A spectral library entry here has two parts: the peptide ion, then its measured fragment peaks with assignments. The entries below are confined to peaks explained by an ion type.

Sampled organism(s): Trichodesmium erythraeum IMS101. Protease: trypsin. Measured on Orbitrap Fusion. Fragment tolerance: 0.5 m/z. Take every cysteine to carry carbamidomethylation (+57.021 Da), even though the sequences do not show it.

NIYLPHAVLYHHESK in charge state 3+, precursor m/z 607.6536
136.0 68 imm(Y)
147.2 20 y1
200.1 100 a2
228.1 30 b2
391.2 28 b3
405.1 19 b7 2+
483.2 23 y4-NH3
486.2 24 b4-H2O
500.3 35 y4
542.6 41 y9 2+
610.8 45 y10 2+
637.4 28 y5
659.3 87 y11 2+
782.3 26 y6-H2O
800.4 74 y6
913.4 53 y7
914.4 24 y7 13C
1012.4 34 y8
1083.5 31 y9
Probability: 0.99

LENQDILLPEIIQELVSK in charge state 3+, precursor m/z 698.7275
234.1 37 y2
333.2 52 y3
357.1 57 b3
575.3 36 y5
583.3 36 b10 2+ or b5-NH3
600.2 44 b5
696.3 46 b12 2+ or b6-NH3
713.3 40 b6
816.5 54 y7
929.6 100 y8
1155.6 72 y10
1156.6 32 y10 13C
Probability: 0.99

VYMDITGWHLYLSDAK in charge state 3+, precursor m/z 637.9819
136.1 78 imm(Y)
147.1 36 y1
159.1 37 imm(W)
201.1 23 y2-NH3
218.2 28 y2
235.1 100 a2
263.1 21 b2
474.2 24 y8 2+
533.2 18 y5
696.3 39 y6
809.4 32 y7
946.4 37 y8
947.4 21 y8 13C
1189.5 18 y10
1290.6 25 y11
Probability: 0.99

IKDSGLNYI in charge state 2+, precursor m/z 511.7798
132.1 12 y1
136.1 100 imm(Y)
278.1 12 y2-NH3
295.2 9 y2
339.2 7 b3-H2O
357.1 10 b3
392.0 8 y3-NH3
426.3 6 b4-H2O
501.2 12 b5
562.2 7 y5-NH3
614.3 10 b6
711.3 8 b7-NH3
728.3 30 b7
729.4 11 b7 13C
892.4 12 y8-NH3
909.4 6 y8
Probability: 0.99